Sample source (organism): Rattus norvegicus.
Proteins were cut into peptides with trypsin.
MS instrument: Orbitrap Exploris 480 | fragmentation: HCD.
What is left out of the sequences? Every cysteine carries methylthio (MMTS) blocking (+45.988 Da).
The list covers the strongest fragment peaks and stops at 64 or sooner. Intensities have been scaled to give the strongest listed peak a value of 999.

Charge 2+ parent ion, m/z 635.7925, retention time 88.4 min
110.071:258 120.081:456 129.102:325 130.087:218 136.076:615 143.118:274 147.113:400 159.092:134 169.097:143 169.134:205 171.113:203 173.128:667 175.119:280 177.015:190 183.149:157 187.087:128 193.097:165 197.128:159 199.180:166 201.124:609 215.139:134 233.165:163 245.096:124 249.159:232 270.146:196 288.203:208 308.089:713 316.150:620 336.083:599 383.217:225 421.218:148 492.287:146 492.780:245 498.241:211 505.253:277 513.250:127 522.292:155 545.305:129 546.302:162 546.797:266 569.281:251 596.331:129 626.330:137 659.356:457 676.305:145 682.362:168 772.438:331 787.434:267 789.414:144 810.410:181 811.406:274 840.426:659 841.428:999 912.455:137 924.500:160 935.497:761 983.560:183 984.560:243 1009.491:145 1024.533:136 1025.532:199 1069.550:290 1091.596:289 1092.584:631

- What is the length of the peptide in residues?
  The peptide is 9 residues long.

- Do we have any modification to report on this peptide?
  Modifications to report: none.

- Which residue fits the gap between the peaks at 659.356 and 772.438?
  They sit 113.082 apart, and that matches leucine or isoleucine (L/I) (residue mass 113.084).

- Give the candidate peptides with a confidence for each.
  CWYIHDFLK (near certain)

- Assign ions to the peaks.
  110.071 immonium H
120.081 immonium F
129.102 y1-H2O+
130.087 y1-NH3+
136.076 immonium Y
147.113 y1+
159.092 immonium W
308.089 a2+
336.083 b2+
513.250 int IHDF
522.292 y4+
659.356 y5+
772.438 y6+
935.497 y7+

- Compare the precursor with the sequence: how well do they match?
  A theoretical m/z of 635.7910 puts the error at +2.3 ppm.

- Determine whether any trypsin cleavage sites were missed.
  Count: 0.

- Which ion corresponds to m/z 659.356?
  The ion observed at m/z 659.356 is y5+. It represents the last 5 residues (HDFLK), charge 1+.

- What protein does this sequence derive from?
  Ubiquitin-fold modifier-conjugating enzyme 1 (Ufc1, Q6BBI8), residues 69 to 77; it is shared, with other genes numbering 1.